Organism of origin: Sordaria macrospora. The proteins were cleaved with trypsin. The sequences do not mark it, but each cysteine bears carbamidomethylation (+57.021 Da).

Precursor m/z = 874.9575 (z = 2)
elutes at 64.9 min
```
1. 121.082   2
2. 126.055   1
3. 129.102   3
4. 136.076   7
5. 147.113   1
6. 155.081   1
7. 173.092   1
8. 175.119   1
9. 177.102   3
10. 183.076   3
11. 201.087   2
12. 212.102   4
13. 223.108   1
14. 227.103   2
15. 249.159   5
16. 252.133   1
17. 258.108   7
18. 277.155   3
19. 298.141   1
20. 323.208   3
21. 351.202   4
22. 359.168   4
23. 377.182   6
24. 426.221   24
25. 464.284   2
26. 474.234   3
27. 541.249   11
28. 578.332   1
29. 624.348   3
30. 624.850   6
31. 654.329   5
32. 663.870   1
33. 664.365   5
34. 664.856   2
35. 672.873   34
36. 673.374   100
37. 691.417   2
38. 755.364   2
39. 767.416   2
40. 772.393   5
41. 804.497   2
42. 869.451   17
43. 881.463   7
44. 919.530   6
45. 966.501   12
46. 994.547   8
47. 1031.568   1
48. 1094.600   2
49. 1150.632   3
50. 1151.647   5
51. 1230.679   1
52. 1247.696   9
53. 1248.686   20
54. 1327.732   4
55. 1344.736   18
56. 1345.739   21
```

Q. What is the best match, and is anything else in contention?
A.
1) EAGFPPGVINIIN[Deamidated]GHGR [very high]

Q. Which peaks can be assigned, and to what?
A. 173.09 a(2), 175.12 y(1), 183.08 b(2)-H2O, 201.09 b(2), 252.13 internal-PPG, 258.11 b(3), 351.20 internal-PPGV, 426.22 y(4), 464.28 internal-PPGVI, 541.25 y(5), 578.33 internal-PPGVIN, 624.35 y(12)++, 654.33 y(6), 664.37 y(13)-NH3++, 672.87 y(13)++, 755.36 b(8), 767.42 y(7), 881.46 y(8), 994.55 y(9), 1150.63 y(11), 1247.70 y(12), 1344.74 y(13), 1345.74 y(13) isotope